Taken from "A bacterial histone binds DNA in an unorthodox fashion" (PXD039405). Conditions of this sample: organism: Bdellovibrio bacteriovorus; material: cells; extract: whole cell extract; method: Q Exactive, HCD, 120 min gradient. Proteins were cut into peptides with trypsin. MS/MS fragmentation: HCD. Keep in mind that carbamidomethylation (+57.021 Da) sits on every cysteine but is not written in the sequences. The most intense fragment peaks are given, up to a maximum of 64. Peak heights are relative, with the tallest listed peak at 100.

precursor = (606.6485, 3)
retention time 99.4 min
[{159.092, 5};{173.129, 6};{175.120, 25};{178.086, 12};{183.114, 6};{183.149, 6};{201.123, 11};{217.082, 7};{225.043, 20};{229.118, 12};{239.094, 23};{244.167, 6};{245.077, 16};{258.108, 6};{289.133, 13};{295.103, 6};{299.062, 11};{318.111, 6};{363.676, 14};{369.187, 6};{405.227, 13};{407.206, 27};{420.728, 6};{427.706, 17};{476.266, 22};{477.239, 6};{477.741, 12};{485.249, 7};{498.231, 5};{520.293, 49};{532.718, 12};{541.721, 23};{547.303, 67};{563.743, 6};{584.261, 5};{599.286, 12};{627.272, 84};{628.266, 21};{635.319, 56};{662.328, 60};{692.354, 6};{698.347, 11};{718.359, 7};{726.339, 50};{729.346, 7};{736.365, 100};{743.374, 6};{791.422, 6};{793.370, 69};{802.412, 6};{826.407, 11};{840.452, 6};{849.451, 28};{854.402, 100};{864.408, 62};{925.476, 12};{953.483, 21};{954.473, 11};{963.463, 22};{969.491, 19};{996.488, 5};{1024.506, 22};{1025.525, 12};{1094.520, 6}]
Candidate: KKEPLEDELTDIMTR [50%] / KKEPLEDELTDLMTR [50%]
The I/L forms fit the peaks equally well.
Peak assignments (best match): 175.120 is y1, 407.206 is y3, 420.728 is b7^2, 485.249 is b8^2, 520.293 is y4, 584.261 is int PLEDE, 635.319 is y5, 718.359 is y6-H2O, 736.365 is y6, 840.452 is b7, 849.451 is y7, 969.491 is b8